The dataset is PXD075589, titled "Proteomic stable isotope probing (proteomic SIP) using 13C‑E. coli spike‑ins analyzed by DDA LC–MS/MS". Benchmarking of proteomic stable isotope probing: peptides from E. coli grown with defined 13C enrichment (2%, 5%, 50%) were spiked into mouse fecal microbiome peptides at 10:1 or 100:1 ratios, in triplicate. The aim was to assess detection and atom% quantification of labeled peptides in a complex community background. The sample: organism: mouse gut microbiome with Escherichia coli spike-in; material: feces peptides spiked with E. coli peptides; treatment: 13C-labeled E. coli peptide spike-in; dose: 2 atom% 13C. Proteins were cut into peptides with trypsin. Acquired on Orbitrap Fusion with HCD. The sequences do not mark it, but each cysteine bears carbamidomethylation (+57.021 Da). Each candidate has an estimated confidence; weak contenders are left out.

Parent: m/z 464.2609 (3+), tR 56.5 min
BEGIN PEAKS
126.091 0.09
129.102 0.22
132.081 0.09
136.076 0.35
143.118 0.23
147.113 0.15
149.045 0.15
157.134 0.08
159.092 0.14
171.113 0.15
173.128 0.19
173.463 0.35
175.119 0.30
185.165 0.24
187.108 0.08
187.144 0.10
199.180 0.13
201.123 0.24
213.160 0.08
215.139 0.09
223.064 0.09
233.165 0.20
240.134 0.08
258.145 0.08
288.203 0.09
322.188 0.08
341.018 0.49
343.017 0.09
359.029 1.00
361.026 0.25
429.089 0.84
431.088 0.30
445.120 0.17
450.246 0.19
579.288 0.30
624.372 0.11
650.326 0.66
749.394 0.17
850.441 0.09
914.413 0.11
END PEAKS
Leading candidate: VALSGLTVAEQFR, probable, 95%
Elemental formula: C62H103N17O19 | Precursor error: -0.5 ppm | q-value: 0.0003 | Measured neutral mass: 1389.761 Da
Marked peaks:
BEGIN PEAKS
126.091 0.09 = n/a
129.102 0.22 = n/a
132.081 0.09 = n/a
136.076 0.35 = n/a
143.118 0.23 = a2
147.113 0.15 = n/a
149.045 0.15 = n/a
157.134 0.08 = n/a
159.092 0.14 = n/a
171.113 0.15 = b2
173.128 0.19 = n/a
173.463 0.35 = n/a
175.119 0.30 = y1
185.165 0.24 = n/a
187.108 0.08 = n/a
187.144 0.10 = n/a
199.180 0.13 = n/a
201.123 0.24 = n/a
213.160 0.08 = n/a
215.139 0.09 = n/a
223.064 0.09 = n/a
233.165 0.20 = n/a
240.134 0.08 = LSG-H2O internal
258.145 0.08 = LSG internal
288.203 0.09 = n/a
322.188 0.08 = y2
341.018 0.49 = n/a
343.017 0.09 = n/a
359.029 1.00 = n/a
361.026 0.25 = n/a
429.089 0.84 = n/a
431.088 0.30 = n/a
445.120 0.17 = n/a
450.246 0.19 = y3
579.288 0.30 = y4
624.372 0.11 = b7-H2O
650.326 0.66 = y5
749.394 0.17 = y6
850.441 0.09 = y7
914.413 0.11 = n/a
END PEAKS